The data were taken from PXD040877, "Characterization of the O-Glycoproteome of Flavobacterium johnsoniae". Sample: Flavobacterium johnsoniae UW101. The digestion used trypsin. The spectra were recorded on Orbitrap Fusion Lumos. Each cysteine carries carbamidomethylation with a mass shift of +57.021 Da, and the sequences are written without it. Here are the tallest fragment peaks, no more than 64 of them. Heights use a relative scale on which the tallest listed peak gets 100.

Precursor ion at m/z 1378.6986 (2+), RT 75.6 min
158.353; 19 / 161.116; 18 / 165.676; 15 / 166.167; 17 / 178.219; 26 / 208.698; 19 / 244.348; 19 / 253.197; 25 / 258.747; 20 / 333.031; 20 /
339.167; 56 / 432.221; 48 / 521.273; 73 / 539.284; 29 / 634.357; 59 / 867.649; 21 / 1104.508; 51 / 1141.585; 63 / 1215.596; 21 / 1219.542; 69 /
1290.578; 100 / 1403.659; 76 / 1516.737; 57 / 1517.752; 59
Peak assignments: [(432.22, "y4"), (1104.51, "y10"), (1219.54, "y11"), (1290.58, "y12"), (1403.66, "y13"), (1516.74, "y14"), (339.17, "b4"), (539.28, "b6"), (1141.59, "b11"), (521.27, "b6-H2O"), (634.36, "b7-H2O"), (1517.75, "y14 iso1")]
Assignment: AN[-17.0265]GLVTLLDNFVIIADMNLAQDAADR
Probability: 35%
Could also be: -
Precursor neutral mass: 2755.383 Da